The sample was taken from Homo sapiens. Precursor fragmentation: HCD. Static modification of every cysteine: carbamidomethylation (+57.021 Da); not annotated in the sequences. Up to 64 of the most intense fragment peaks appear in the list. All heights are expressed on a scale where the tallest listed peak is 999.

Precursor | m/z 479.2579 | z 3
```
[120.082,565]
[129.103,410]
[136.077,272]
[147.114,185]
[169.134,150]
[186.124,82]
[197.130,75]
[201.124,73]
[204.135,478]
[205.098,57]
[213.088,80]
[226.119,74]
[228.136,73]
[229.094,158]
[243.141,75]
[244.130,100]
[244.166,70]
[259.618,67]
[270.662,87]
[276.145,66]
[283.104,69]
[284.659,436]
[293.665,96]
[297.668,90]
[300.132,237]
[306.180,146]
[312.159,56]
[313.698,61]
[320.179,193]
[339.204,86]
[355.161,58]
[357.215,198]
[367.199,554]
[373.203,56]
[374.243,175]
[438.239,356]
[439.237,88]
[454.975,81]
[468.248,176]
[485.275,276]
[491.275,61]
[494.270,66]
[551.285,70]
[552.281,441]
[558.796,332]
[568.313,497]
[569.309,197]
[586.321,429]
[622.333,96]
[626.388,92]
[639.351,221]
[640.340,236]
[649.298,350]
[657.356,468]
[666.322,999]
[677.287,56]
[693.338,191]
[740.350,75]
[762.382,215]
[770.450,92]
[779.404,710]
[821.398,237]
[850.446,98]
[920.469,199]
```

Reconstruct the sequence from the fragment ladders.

Precursor (3+) at m/z 479.2579: neutral mass 1434.752 Da.

The y series goes from the C-terminus, and its starting value is water plus a proton (19.018):
y1 147.114: +128.096 = K
y2 204.135: +57.021 = G
y3 367.199: +163.064 = Y
y4 438.239: +71.040 = A
y5 552.281: +114.042 = N
y6 666.322: +114.041 = N
y7 779.404: +113.082 = L/I
y8 850.446: +71.042 = A
The whole peptide (MH+) lies 585.31 above the last y ion, matching an unread stretch

The b ladder begins at 1.007 (a proton) and is read from the N-terminus:
b2 244.130: +243.123 = a gap consistent with D + K, or R + S
b3 357.215: +113.085 = L/I
b4 485.275: +128.060 = Q
b5 586.321: +101.046 = T
b6 657.356: +71.035 = A
b7 770.450: +113.094 = L/I

So far the sequence reads [243.123 Da]LQTALNNAYGK, with masses in place of the unread parts. Any L could be I.

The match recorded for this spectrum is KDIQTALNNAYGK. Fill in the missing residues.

243.123 Da is KD, whose residues add up to 243.122.
Its calculated mass is 1434.747 Da, and the precursor gives 1434.752.

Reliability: 99%
Peak assignments: 129.103 (y1-H2O), 136.077 (immonium Y), 147.114 (y1), 186.124 (y2-H2O), 204.135 (y2), 226.119 (b2-H2O), 228.136 (internal LN), 229.094 (internal NN), 243.141 (b4(2+)), 244.130 (b2), 284.659 (b5-H2O(2+)), 293.665 (b5(2+)), 300.132 (internal NNA), 320.179 (b6-H2O(2+)), 339.204 (b3-H2O), 357.215 (b3), 367.199 (y3), 438.239 (y4), 468.248 (b4-NH3), 485.275 (b4), 552.281 (y5), 568.313 (b5-H2O), 586.321 (b5), 639.351 (b6-H2O), 640.340 (b6-NH3), 649.298 (y6-NH3), 657.356 (b6), 666.322 (y6), 762.382 (y7-NH3), 770.450 (b7), 779.404 (y7), 850.446 (y8)